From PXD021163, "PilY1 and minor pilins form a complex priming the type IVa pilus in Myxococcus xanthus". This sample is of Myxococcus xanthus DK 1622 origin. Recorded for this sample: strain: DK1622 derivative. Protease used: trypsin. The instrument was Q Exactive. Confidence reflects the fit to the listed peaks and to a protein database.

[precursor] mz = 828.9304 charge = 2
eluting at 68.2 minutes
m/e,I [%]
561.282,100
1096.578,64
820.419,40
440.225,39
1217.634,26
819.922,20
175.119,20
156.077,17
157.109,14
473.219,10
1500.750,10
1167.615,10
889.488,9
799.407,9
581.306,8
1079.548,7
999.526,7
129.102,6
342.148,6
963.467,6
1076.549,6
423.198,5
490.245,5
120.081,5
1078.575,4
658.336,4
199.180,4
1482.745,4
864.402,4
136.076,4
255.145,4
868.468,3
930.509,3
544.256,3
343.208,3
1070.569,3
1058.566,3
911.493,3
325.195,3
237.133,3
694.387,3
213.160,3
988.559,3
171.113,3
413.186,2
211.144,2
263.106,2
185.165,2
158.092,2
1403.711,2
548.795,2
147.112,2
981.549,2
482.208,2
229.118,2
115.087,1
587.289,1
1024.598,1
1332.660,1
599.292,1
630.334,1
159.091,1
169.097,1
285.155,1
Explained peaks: 561.28 y5, 1096.58 b10, 820.42 parent-17^2, 440.23 b4, 1217.63 y11, 819.92 parent-18^2, 175.12 y1, 157.11 y1-18, 473.22 y4-17, 1500.75 y14, 1167.62 b11, 1079.55 b10-17, 999.53 y9, 423.20 b4-17, 490.25 y4, 120.08 Imm-F, 1078.58 b10-18, 658.34 b6, 1482.75 b14, 868.47 b8, 544.26 y5-17, 1070.57 y10, 325.20 b3, 237.13 b2-17, 211.14 internal-PL, 158.09 y1-17, 1403.71 y13, 548.80 b10^2, 981.55 b9, 229.12 internal-LD, 587.29 b5, 1332.66 y12, 630.33 a6, 169.10 internal-PA
Candidate: RPADFAPLLDAPSMR (99%)
Matched intensity: 77%
Bond coverage: 11 of 14
From protein: Fused isobutyryl-CoA mutase (icmF, Q1DA41)
Position in protein: 153-167
Observed mass: 1655.846 Da